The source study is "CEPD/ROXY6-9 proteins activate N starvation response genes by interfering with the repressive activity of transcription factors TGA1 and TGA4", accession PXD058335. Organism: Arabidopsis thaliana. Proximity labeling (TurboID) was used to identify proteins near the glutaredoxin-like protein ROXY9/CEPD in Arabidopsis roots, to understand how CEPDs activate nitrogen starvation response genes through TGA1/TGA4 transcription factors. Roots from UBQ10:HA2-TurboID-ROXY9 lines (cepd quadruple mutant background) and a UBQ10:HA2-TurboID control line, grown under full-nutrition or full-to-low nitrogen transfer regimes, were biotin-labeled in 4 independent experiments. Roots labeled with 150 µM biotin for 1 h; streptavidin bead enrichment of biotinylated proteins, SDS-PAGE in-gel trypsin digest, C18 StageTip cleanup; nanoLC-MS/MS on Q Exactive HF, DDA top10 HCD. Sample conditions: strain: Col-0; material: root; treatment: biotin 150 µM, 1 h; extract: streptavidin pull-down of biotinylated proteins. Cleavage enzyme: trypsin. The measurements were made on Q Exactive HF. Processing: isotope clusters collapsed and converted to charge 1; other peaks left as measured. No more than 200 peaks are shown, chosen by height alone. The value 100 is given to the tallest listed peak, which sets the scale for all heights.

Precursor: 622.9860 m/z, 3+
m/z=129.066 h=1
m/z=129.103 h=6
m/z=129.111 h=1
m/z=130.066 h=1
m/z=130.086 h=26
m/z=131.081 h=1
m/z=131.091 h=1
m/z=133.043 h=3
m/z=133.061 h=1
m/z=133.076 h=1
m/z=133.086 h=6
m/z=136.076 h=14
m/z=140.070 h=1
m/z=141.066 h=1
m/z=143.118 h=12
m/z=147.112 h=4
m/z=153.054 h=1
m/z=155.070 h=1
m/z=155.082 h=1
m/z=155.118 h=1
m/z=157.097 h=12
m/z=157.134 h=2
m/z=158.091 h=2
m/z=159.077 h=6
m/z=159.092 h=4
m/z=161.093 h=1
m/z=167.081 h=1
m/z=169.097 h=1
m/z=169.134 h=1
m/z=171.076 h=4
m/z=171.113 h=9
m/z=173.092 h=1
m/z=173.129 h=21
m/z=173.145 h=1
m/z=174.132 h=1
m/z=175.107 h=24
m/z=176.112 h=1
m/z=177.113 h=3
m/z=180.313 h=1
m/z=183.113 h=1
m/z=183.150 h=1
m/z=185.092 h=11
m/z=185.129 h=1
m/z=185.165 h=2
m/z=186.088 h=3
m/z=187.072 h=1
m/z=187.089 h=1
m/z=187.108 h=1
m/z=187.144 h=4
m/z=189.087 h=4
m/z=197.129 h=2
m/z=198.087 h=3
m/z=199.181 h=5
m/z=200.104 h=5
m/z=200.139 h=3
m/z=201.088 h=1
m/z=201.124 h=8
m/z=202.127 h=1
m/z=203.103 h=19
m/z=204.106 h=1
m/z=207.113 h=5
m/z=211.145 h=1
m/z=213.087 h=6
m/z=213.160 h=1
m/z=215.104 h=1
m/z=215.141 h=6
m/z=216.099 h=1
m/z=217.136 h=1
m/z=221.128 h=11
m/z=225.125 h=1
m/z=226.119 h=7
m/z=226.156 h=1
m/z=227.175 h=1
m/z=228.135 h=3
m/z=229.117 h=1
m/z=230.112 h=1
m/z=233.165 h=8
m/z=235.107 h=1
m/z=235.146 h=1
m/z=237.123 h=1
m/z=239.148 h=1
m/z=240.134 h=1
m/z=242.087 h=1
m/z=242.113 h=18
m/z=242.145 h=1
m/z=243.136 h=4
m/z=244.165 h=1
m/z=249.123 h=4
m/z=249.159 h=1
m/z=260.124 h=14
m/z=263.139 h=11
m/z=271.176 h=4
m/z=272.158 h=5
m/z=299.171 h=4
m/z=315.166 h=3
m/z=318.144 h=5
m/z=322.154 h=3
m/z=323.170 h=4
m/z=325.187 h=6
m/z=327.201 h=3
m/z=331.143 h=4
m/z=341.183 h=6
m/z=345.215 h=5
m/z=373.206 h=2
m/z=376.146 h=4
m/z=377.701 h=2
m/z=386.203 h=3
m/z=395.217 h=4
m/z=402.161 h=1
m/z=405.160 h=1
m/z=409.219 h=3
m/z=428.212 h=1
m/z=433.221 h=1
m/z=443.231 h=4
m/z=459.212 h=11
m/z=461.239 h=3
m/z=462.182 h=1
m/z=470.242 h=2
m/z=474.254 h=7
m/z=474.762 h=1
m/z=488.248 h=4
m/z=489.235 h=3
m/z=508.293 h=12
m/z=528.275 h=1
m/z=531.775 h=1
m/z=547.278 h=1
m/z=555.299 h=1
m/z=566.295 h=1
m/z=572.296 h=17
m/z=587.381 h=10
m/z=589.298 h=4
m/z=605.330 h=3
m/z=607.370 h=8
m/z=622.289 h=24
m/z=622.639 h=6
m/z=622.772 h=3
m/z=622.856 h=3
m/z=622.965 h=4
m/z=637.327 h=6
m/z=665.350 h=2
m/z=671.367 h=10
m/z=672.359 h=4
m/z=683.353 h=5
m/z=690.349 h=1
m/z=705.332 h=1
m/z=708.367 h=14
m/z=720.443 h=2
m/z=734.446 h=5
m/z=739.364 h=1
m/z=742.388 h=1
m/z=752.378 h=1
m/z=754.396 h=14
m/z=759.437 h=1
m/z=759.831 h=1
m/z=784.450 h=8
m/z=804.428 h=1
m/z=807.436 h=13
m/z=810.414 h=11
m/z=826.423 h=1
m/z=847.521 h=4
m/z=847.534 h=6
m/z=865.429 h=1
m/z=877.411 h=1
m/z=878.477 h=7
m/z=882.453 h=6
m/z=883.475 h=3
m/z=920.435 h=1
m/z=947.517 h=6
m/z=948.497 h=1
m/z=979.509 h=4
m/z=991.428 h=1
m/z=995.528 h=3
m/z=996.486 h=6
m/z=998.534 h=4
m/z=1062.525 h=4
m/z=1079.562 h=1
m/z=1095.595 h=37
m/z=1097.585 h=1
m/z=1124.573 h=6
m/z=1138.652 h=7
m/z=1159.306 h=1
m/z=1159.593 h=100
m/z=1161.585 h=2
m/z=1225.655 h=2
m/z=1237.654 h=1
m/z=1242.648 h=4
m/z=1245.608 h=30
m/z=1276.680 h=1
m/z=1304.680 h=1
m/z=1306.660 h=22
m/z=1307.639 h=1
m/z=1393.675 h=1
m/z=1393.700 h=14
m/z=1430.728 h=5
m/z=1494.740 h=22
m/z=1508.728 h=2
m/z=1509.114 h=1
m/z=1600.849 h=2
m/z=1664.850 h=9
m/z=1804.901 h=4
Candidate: TTGLTSFPDYLVLHM(ox)R [very strong]
Modifications: oxidation on M15 | Monoisotopic mass: 1865.9346 Da | Precursor mass error: +0.9 ppm | Matched intensity: 40% | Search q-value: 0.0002 | Order not fixed by the main ion series: M15-R16
Matched peaks:
  136.076 Y immonium
  158.091 y1-17
  175.107 a2
  176.112 a2 iso1
  185.092 b2-18
  203.103 b2
  204.106 b2 iso1
  230.112 y3^2
  242.113 b3-18
  260.124 b3
  272.158 int TGL
  322.154 y2
  345.215 a4
  373.206 b4
  395.217 y3-64
  459.212 y3
  474.254 b5
  489.235 int PDYL
  531.775 y8^2
  572.296 y4
  589.298 y15^3
  607.370 y5-64
  671.367 y5
  690.349 b7-18
  739.364 y12-17^2
  784.450 y6
  920.435 b9
  947.517 y7
  1095.595 y9-64
  1159.593 y9
  1306.660 y10
  1393.700 y11
  1494.740 y12
  1600.849 y14-64
  1664.850 y14